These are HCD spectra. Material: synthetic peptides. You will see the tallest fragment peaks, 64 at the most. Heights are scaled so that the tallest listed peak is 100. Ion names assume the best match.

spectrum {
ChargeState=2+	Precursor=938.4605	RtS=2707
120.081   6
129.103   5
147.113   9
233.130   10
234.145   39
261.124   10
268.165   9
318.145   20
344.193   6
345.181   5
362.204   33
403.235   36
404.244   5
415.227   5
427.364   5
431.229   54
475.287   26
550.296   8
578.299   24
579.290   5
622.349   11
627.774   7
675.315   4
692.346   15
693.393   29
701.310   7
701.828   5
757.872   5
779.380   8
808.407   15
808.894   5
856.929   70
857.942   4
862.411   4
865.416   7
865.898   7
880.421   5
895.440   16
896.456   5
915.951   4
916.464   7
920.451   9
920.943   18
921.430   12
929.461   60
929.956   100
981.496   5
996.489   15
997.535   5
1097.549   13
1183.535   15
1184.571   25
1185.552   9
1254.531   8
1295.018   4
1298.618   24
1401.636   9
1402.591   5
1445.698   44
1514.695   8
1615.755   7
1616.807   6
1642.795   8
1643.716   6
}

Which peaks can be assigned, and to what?
120.081,imm. F
129.103,y1-H2O+
147.113,y1+
233.130,a2+
234.145,y2+
261.124,b2+
268.165,internal-PGI
318.145,b3+
344.193,y3-H2O+
345.181,y3-NH3+
362.204,y3+
403.235,a4+
431.229,b4+
475.287,y4+
578.299,b5+
622.349,y5+
675.315,b6-NH3+
692.346,b6+
693.393,y6+
779.380,b7+
856.929,y16++
862.411,b8-H2O+
880.421,b8+
895.440,y8+
929.461,p-H2O++
929.956,p-NH3++
996.489,y9+
1097.549,y10+
1183.535,b11+
1184.571,y11+
1298.618,y12+
1401.636,b13+
1445.698,y13+
1642.795,b15+

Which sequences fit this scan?
YPGIFNSTTSDAFLQSK [99%]

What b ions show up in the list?
b2, b3, b4, b5, b6, b7, b8, b11, b13 and b15.

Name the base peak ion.
The peak at m/z 929.956 is p-NH3++: the whole peptide after loss of ammonia.

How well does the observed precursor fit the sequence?
The error is +0.7 ppm relative to the theoretical m/z of 938.4598.